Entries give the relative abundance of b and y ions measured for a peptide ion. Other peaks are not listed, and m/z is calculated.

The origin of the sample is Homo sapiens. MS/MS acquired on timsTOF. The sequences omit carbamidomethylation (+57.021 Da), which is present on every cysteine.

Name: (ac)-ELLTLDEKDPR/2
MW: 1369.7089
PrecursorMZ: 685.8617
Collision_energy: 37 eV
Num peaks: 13
272.172 100 y2
285.145 31 b2
387.199 24 y3
499.276 23 b4
515.294 22 y4
644.336 25 y5
727.387 13 b6
759.363 11 y6
856.430 31 b7
872.447 23 y7
973.495 15 y8
1086.579 13 y9
1099.552 37 b9

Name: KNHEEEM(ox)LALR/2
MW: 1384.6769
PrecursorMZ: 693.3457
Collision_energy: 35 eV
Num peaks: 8
288.203 79 y2
359.240 55 y3
638.289 36 b5
748.402 100 y6
877.445 79 y7
914.367 77 b7
1006.487 62 y8
1143.546 55 y9

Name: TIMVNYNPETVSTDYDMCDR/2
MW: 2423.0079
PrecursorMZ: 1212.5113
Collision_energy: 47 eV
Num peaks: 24
215.139 77 b2
290.146 41 y2
346.180 42 b3
445.248 71 b4
450.177 98 y3
559.291 77 b5
581.217 100 y4
696.244 57 y5
722.354 59 b6
836.397 59 b7
859.307 48 y6
933.450 22 b8
974.334 30 y7
1062.492 35 b9
1075.382 83 y8
1162.414 73 y9
1163.540 20 b10
1261.482 59 y10
1262.609 35 b11
1349.641 23 b12
1362.530 38 y11
1491.573 36 y12
1565.715 27 b14
1588.625 36 y13

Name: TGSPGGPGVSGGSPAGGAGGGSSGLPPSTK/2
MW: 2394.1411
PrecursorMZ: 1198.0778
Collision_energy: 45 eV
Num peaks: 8
529.298 64 y5
710.347 88 b9
786.436 89 y8
987.511 93 y11
998.454 100 b13
1044.532 45 y12
1351.624 49 b18
1598.777 55 y20

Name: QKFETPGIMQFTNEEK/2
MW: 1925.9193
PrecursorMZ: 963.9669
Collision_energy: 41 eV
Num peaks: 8
404.229 100 b3
519.241 79 y4
533.272 76 b4
620.289 67 y5
634.320 84 b5
767.357 48 y6
901.478 94 b8
1293.614 97 y11

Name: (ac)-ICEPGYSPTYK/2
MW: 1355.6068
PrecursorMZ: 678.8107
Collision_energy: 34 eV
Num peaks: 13
310.176 20 y2
316.133 16 b2
445.175 45 b3
508.277 53 y4
542.228 39 b4
595.309 28 y5
599.249 18 b5
758.372 22 y6
762.313 25 b6
815.393 23 y7
912.446 100 y8
1041.489 46 y9
1201.519 37 y10

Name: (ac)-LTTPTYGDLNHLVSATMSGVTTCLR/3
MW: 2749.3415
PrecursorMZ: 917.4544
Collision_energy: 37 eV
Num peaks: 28
257.150 97 b2
358.197 28 b3
448.234 39 y3
549.281 63 y4
650.329 68 y5
684.843 83 b12^2+
719.361 32 b6
734.378 68 b13^2+
749.397 44 y6
776.383 23 b7
777.894 100 b14^2+
806.419 36 y7
863.936 39 b16^2+
893.451 68 y8
1001.483 47 b19^2+
1004.494 46 b9
1016.501 32 y19^2+
1024.491 48 y9
1051.017 62 b20^2+
1098.033 47 y20^2+
1101.541 78 b21^2+
1125.539 26 y10
1148.557 59 y21^2+
1197.083 50 y22^2+
1247.607 45 y23^2+
1283.608 30 y12
1298.131 91 y24^2+
1495.761 54 y14

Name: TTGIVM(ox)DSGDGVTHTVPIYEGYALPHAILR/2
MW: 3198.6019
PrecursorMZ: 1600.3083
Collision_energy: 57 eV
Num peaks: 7
706.436 61 y6
734.339 25 b7
819.520 29 y7
993.419 100 b10
1110.642 37 y10
1402.748 24 y12
1488.663 37 b15

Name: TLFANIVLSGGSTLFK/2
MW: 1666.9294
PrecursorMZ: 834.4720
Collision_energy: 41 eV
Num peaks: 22
215.139 22 b2
294.181 19 y2
362.207 26 b3
407.265 18 y3
433.245 37 b4
508.313 13 y4
547.287 59 b5
595.345 15 y5
652.366 18 y6
660.372 59 b6
709.388 25 y7
759.440 13 b7
796.420 24 y8
872.524 23 b8
909.504 60 y9
959.556 18 b9
1008.572 100 y10
1121.656 19 y11
1160.631 14 b12
1235.699 17 y12
1306.737 25 y13
1453.805 9 y14

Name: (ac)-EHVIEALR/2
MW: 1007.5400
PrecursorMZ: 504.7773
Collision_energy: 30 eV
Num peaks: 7
288.203 21 y2
309.119 19 b2
488.283 35 y4
601.367 99 y5
650.314 25 b5
700.435 100 y6
837.494 17 y7

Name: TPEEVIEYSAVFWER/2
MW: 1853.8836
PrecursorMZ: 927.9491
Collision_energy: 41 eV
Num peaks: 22
304.162 50 y2
328.150 18 b3
457.193 25 b4
490.241 38 y3
556.261 100 b5
637.309 27 y4
669.345 33 b6
736.378 30 y5
798.388 34 b7
807.415 63 y6
894.447 19 y7
961.451 13 b8
1048.483 12 b9
1057.510 18 y8
1119.521 17 b10
1186.553 30 y9
1218.589 17 b11
1299.637 14 y10
1365.657 25 b12
1398.705 17 y11
1527.748 25 y12
1551.737 20 b13

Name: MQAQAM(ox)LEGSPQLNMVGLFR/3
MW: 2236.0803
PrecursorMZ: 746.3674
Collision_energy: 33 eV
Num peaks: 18
322.187 66 y2
492.293 60 y4
587.824 85 y10^2+
591.361 39 y5
659.850 58 y12^2+
677.275 39 b6
722.402 54 y6
790.359 96 b7
836.445 21 y7
854.431 39 y15^2+
919.401 73 b8
949.529 33 y8
976.423 33 b9
1053.527 41 y19^2+
1063.455 67 b10
1077.587 34 y9
1174.640 100 y10
1318.694 26 y12

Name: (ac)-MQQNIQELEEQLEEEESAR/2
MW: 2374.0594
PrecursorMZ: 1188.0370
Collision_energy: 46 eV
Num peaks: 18
333.188 68 y3
430.175 38 b3
544.218 44 b4
591.273 91 y5
657.302 60 b5
720.316 68 y6
785.361 48 b6
849.358 43 y7
914.404 100 b7
962.443 30 y8
1027.488 43 b8
1090.501 27 y9
1156.530 60 b9
1219.544 66 y10
1285.573 35 b10
1348.586 30 y11
1461.670 57 y12
1590.713 27 y13